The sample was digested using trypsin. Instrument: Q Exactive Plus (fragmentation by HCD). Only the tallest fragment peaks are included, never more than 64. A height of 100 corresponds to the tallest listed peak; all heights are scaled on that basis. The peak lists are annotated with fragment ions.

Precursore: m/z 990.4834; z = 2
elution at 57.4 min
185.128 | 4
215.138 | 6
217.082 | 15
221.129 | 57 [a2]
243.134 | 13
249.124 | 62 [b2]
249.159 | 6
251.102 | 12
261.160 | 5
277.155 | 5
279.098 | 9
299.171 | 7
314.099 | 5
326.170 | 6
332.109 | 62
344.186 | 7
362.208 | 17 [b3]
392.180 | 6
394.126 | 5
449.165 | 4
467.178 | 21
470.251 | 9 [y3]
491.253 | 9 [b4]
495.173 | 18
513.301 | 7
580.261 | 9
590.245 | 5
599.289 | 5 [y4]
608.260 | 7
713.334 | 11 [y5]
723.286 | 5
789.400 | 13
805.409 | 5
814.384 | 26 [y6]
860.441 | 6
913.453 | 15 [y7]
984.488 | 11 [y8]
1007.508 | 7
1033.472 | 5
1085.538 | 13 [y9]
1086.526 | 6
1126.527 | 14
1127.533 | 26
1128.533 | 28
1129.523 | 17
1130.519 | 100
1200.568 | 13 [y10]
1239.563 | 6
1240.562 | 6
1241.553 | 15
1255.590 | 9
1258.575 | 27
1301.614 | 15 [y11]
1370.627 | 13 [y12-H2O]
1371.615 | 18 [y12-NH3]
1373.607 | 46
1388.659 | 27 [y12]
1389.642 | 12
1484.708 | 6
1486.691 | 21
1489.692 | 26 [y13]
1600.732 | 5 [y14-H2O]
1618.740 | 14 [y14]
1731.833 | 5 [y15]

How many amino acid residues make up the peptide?
17 amino acid residues.

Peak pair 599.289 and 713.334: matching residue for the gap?
Subtraction gives 114.045, which matches the residue mass of asparagine (N) (114.043).

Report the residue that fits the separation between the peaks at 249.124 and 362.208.
Subtraction gives 113.084, which matches the residue mass of leucine or isoleucine (L/I) (113.084).

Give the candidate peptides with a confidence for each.
TFLETSTDTAVTNEWEK[+8.0142]
Reliability: high

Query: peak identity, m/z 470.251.
At m/z 470.251 the ion is y3, which denotes the last 3 residues (WEK), charge 1+.